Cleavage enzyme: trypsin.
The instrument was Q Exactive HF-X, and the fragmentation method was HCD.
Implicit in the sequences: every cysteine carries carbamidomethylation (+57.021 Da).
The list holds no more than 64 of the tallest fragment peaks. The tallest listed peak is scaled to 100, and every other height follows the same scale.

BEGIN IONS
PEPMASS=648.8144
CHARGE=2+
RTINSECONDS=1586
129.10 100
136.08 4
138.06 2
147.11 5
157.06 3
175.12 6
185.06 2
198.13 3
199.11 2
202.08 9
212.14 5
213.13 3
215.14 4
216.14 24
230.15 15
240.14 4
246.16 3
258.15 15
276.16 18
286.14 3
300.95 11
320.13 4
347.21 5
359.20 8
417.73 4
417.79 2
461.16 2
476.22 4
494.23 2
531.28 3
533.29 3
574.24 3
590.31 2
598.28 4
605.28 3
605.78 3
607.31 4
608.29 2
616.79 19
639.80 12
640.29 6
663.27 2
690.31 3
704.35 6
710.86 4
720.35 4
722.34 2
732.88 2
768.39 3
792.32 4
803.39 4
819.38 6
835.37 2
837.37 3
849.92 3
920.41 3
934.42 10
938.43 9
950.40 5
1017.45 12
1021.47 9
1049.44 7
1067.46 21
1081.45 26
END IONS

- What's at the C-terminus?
  Lysine (K)

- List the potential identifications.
  TKETDDIW[+31.9898]EK
ID confidence: 90%

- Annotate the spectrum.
  129.10: y1-18; 147.11: y1; 212.14: b2-18; 213.13: b2-17; 230.15: b2; 258.15: y2-18; 276.16: y2; 359.20: b3; 461.16: ETDD internal; 476.22: y3-18; 494.23: y3; 598.28: y9^2; 607.31: y4; 639.80: prec-18^2; 640.29: prec-17^2; 690.31: b6; 722.34: y5; 803.39: b7; 837.37: y6; 920.41: y7-18; 938.43: y7; 1021.47: b8; 1049.44: y8-18; 1067.46: y8

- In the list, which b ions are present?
  b2, b3, b6, b7 and b8.